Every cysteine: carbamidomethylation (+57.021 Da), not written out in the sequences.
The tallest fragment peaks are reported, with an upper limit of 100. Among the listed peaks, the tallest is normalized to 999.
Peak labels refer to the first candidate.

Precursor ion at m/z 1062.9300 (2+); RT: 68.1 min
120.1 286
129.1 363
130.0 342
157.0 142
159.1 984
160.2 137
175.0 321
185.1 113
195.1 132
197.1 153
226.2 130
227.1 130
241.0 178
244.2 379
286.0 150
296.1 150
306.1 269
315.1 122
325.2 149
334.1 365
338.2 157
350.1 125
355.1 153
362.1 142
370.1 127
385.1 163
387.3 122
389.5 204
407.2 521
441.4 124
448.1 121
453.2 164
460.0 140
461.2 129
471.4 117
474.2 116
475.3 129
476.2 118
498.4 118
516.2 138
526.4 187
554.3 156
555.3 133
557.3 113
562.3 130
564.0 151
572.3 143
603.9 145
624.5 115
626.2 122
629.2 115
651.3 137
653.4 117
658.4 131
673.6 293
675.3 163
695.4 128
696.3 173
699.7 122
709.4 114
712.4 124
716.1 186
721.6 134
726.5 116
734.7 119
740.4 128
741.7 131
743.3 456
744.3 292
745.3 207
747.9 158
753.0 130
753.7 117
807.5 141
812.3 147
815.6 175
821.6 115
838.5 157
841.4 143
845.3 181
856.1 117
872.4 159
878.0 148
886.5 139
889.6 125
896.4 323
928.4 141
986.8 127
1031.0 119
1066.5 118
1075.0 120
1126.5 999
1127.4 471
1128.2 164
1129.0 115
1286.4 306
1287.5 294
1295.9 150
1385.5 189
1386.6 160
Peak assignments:
- 120.1: F immonium
- 159.1: W immonium
- 175.0: y1
- 338.2: y2
- 407.2: b3
- 554.3: b4
- 629.2: y4
- 712.4: a5
- 740.4: b5
- 743.3: y5
- 1126.5: y10
- 1127.4: y10 isotope
- 1286.4: y11
- 1287.5: y11 isotope
- 1385.5: y12
- 1386.6: y12 isotope
Sequence: YGWFWVCPGGGDNCMYR, 0.99
Mods: only the fixed ones; Chemical formula: C96H125N25O25S3; Theoretical neutral mass: 2123.8441 Da; Mass error: +0.7 ppm; Matched intensity: 30%; Protein's organism: Mus musculus; Precursor neutral mass: 2123.845 Da; Order not fixed by the main ion series: Y1-W3, P8-D12, C14-M15

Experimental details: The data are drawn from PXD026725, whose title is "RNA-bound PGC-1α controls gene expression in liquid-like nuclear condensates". Origin (species): Mus musculus. Digestion was done with trypsin. MS2 resolution: low (0.5 m/z tolerance).